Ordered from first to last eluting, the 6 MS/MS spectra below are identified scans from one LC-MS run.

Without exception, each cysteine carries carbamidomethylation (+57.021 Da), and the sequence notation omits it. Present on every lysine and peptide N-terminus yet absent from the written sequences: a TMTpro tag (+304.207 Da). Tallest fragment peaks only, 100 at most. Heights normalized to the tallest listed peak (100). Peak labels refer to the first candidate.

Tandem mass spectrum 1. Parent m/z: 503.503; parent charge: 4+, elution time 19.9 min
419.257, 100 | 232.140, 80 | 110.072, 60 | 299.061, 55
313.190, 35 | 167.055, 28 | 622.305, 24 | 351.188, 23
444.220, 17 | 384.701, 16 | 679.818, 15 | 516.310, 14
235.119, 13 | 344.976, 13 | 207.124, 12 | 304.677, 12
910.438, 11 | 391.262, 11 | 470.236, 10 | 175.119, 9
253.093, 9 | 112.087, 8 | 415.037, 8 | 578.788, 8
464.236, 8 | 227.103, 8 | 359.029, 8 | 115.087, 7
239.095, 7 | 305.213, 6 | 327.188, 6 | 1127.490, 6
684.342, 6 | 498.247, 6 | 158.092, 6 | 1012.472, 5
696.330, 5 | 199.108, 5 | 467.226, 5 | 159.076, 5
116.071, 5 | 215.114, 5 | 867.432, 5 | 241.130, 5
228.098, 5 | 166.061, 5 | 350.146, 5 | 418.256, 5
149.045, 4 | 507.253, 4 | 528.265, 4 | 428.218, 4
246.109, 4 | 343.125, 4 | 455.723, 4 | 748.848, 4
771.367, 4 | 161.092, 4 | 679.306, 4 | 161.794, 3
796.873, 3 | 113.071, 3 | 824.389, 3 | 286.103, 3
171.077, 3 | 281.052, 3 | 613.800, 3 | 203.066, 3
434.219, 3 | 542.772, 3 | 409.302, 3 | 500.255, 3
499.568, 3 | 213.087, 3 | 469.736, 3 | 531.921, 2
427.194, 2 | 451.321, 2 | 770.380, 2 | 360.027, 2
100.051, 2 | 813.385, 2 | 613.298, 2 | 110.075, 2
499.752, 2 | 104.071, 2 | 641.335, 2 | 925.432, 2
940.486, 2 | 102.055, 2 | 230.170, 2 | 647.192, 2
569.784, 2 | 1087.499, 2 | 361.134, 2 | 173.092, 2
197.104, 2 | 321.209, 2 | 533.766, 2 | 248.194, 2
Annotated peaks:
175.119 y1
232.140 y2
444.220 y4
351.188 y6²⁺
464.236 y8²⁺
499.752 y9²⁺
528.265 y10²⁺
578.788 y11²⁺
622.305 y12²⁺
679.818 y13²⁺
796.873 y15²⁺
419.257 b1
516.310 b2
327.188 b3²⁺
384.701 b4²⁺
428.218 b5²⁺
507.253 b7²⁺
542.772 b8²⁺
158.092 y1-NH3
215.114 y2-NH3
427.194 y4-NH3
684.342 y6-NH3
813.385 y7-NH3
910.438 y8-NH3
455.723 y8-NH3²⁺
569.784 y11-H2O²⁺
613.298 y12-H2O²⁺
469.736 b6-H2O²⁺
498.247 b7-H2O²⁺
533.766 b8-H2O²⁺
391.262 a1
159.076 int(TG)
199.108 int(PE-CO)
203.066 int(DS)
207.124 int(PH-CO)
213.087 int(PD)
227.103 int(PE)
228.098 int(STG-H2O)
235.119 int(PH)
246.109 int(STG)
253.093 int(HD)
350.146 int(PHD)
361.134 int(DSTG)
470.236 int(TRPD)
696.330 int(PETRPD)
102.055 imm. E
110.072 imm. H
112.087 imm. R-NH3
305.213 tag ion
500.255 y9²⁺ iso1
613.800 y12-H2O²⁺ iso1
Potential peptides:
1. NPHDSTGAPETRPDGR [0.99]

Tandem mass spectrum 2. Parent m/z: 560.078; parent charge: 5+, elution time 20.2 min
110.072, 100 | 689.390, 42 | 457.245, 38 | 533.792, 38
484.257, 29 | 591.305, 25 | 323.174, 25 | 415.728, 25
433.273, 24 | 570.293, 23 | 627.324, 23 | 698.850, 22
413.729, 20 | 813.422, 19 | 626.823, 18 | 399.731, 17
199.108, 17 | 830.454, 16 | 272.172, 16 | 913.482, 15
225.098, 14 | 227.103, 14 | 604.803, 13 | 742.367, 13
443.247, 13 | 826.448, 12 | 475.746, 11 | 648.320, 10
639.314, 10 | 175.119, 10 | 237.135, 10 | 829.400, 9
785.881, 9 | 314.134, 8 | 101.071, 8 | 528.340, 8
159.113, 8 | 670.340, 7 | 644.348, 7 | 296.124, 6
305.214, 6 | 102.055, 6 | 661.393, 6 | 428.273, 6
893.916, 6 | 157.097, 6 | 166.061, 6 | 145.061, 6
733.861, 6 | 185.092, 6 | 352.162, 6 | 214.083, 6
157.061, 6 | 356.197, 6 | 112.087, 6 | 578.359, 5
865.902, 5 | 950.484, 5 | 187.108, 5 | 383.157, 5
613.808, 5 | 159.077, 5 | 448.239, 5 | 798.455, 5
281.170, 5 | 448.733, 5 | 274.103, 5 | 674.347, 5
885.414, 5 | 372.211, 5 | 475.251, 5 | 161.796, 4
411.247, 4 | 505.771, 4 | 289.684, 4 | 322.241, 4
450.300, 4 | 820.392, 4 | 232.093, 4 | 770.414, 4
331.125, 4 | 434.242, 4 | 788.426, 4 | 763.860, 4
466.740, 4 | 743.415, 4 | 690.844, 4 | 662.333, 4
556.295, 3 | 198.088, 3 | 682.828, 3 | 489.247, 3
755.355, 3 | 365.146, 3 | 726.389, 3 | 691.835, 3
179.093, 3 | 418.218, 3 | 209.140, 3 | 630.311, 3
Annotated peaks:
175.119 y1
272.172 y2
428.273 y3
644.348 y5
743.415 y6
372.211 y6²⁺
830.454 y7
415.728 y7²⁺
484.257 y8²⁺
323.174 y8³⁺
533.792 y9²⁺
356.197 y9³⁺
591.305 y10²⁺
626.823 y11²⁺
418.218 y11³⁺
670.340 y12²⁺
698.850 y13²⁺
742.367 y14²⁺
785.881 y15²⁺
829.400 y16²⁺
893.916 y17²⁺
433.273 b1
689.390 b3
826.448 b4
413.729 b4²⁺
913.482 b5
457.245 b5²⁺
505.771 b6²⁺
570.293 b7²⁺
613.808 b8²⁺
865.902 b14²⁺
411.247 y3-NH3
627.324 y5-NH3
726.389 y6-NH3
813.422 y7-NH3
950.484 y8-NH3
475.251 y8-H2O²⁺
475.746 y8-NH3²⁺
820.392 y16-H2O²⁺
885.414 y17-NH3²⁺
448.239 b5-H2O²⁺
448.733 b5-NH3²⁺
604.803 b8-H2O²⁺
648.320 b9-H2O²⁺
691.835 b10-H2O²⁺
763.860 b12-H2O²⁺
661.393 a3
798.455 a4
145.061 int(SG)
157.097 int(SP-CO)
159.077 int(SA)
159.113 int(SV-CO)
185.092 int(SP)
187.108 int(SV)
199.108 int(PE-CO)
209.140 int(VH-CO)
214.083 int(SSG-H2O)
225.098 int(HS)
227.103 int(PE)
232.093 int(SSG)
237.135 int(VH)
274.103 int(SAD)
296.124 int(SPE-H2O)
314.134 int(SPE)
331.125 int(GSAD)
352.162 int(DVH)
101.071 imm. Q
102.055 imm. E
110.072 imm. H
112.087 imm. R-NH3
305.214 tag ion
Potential peptides:
1. QQQHSPESSSGSADVHSVSERPR [0.99]

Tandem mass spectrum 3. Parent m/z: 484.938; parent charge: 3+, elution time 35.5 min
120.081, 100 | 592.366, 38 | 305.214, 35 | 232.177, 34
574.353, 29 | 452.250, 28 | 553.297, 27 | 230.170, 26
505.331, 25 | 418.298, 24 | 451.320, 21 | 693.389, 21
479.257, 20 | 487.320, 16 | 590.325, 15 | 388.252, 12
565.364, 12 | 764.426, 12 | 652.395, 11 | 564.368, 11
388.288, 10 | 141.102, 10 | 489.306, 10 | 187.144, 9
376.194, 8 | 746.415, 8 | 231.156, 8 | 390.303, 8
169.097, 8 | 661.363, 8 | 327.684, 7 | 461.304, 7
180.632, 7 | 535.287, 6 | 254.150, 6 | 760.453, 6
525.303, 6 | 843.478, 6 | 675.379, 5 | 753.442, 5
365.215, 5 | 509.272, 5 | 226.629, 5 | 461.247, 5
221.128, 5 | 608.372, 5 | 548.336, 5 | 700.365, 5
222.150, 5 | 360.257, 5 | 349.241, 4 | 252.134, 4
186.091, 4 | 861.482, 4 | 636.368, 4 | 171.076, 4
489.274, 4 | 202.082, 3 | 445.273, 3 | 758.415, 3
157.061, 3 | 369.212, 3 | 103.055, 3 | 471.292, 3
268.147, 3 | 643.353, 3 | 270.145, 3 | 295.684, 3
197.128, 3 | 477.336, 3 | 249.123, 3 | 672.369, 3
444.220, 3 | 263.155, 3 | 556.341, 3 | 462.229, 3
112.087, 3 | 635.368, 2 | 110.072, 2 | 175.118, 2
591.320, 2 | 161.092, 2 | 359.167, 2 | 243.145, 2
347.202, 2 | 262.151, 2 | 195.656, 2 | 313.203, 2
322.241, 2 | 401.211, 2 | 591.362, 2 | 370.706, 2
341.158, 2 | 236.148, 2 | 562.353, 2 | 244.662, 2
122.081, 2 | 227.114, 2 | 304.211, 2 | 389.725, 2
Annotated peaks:
451.320 y1
565.364 y2
652.395 y3
753.442 y4
452.250 b1
553.297 b2
700.365 b3
548.336 y2-NH3
635.368 y3-NH3
535.287 b2-H2O
636.368 b3-CH4SO
525.303 a2
672.369 a3
120.081 imm. F
305.214 tag ion
Potential peptides:
1. M[Oxidation]TFTSNK [0.99]

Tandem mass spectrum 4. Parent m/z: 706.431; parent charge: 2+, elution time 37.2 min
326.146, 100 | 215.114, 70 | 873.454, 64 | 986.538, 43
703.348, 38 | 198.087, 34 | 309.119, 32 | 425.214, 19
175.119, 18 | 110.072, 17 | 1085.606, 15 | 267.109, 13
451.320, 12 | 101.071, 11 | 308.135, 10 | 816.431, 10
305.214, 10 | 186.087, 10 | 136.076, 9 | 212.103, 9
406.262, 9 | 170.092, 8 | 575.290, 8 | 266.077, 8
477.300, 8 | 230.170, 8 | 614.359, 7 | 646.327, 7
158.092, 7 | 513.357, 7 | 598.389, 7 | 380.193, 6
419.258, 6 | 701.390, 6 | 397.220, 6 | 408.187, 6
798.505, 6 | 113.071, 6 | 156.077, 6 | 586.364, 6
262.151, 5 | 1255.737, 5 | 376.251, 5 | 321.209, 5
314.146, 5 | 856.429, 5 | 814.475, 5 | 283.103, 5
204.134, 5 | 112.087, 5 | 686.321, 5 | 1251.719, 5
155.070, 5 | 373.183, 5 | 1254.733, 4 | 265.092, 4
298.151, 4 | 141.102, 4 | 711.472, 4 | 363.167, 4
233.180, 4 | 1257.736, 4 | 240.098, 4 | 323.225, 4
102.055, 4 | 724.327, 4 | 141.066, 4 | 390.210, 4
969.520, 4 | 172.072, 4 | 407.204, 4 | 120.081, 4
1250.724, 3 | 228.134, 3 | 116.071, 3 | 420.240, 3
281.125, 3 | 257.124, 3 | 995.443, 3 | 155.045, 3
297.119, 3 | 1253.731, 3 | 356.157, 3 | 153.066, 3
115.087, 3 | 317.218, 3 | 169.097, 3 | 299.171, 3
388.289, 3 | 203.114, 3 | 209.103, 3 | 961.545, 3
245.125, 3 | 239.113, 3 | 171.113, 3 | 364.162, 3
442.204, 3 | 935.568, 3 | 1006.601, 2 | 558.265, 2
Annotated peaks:
451.320 y1
598.389 y2
711.472 y3
798.505 y4
935.568 y5
1006.601 y6
406.262 b1
477.300 b2
614.359 b3
701.390 b4
814.475 b5
961.545 b6
586.364 a3
110.072 imm. H
120.081 imm. F
305.214 tag ion
Potential peptides:
1. TAHSLFK [0.90]

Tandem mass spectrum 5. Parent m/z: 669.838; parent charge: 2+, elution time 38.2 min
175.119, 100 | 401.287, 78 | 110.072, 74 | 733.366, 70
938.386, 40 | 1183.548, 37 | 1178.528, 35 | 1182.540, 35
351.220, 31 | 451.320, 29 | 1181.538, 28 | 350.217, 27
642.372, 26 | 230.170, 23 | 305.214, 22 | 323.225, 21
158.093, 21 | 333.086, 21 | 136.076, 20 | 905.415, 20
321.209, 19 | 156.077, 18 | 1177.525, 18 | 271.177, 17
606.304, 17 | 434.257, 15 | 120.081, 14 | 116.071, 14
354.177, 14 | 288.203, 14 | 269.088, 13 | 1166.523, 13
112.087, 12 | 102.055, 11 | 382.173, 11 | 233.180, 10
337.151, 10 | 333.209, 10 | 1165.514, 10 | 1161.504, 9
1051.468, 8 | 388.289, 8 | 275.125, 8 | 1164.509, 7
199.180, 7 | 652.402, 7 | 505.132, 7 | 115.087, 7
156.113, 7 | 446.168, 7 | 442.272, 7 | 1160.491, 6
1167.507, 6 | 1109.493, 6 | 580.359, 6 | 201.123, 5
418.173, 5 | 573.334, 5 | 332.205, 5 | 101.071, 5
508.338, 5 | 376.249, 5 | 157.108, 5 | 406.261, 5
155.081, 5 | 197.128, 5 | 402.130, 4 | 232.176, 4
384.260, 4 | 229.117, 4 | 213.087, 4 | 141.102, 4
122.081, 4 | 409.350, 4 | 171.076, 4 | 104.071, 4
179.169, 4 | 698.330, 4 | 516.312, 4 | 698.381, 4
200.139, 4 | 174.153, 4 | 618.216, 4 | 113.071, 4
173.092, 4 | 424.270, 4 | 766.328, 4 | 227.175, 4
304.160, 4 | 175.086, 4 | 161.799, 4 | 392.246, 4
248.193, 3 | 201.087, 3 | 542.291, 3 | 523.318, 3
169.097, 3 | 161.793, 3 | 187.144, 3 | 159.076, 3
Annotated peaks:
175.119 y1
288.203 y2
401.287 y3
516.312 y4
573.334 y5
733.366 y6
905.415 y8
434.257 b1
606.304 b3
938.386 b6
1051.468 b7
157.108 y1-H2O
158.093 y1-NH3
271.177 y2-NH3
384.260 y3-NH3
406.261 a1
333.086 int(GDC)
446.168 int(CGDI)
102.055 imm. E
112.087 imm. R-NH3
305.214 tag ion
Potential peptides:
1. EGDCGDILR [0.99]

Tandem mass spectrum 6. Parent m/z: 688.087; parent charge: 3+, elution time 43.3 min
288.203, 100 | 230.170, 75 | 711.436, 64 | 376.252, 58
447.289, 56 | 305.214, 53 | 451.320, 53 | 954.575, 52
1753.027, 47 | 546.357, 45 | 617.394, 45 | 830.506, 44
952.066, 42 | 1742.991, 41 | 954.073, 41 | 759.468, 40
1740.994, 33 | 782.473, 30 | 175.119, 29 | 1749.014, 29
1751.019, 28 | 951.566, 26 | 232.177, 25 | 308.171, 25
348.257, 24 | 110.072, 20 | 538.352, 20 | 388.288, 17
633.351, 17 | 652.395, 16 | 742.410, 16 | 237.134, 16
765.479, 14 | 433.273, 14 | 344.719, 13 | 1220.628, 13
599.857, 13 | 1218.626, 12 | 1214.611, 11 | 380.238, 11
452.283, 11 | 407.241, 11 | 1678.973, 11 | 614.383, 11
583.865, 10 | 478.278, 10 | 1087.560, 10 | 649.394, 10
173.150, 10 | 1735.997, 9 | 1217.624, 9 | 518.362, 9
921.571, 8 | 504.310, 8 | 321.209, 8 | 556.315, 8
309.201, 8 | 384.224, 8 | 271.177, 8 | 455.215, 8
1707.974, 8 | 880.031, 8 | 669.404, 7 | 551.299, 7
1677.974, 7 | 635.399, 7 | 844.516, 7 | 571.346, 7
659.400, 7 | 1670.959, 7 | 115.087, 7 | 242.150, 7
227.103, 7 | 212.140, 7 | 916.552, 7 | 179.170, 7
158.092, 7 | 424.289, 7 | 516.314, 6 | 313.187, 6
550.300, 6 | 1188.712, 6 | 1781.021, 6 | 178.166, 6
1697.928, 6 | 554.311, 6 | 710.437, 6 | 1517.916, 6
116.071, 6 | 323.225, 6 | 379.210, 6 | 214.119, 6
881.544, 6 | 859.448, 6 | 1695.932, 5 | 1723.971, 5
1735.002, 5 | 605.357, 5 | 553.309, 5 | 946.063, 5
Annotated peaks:
451.320 y1
538.352 y2
652.395 y3
765.479 y4
921.571 y6
452.283 b1
571.346 b4²⁺
599.857 b5²⁺
649.394 b6²⁺
424.289 a1
305.214 tag ion
Potential peptides:
1. FKQEGVLNSK [0.90]
Probable co-eluting peptide: QAEPELDLR [z=2] - y1 175.119, y2 288.203, b2 504.310, y4 516.314, b3 633.351, y6 742.410, b5 859.448, b7 1087.560

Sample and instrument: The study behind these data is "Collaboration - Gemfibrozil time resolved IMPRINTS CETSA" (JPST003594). Taxon: Homo sapiens. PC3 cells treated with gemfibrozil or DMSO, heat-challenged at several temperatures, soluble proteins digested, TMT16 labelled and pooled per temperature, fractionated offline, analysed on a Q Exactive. Sample details: strain: PC3; fraction: 18. Proteolysis: trypsin. Fragmentation by HCD; spectra measured on Q Exactive.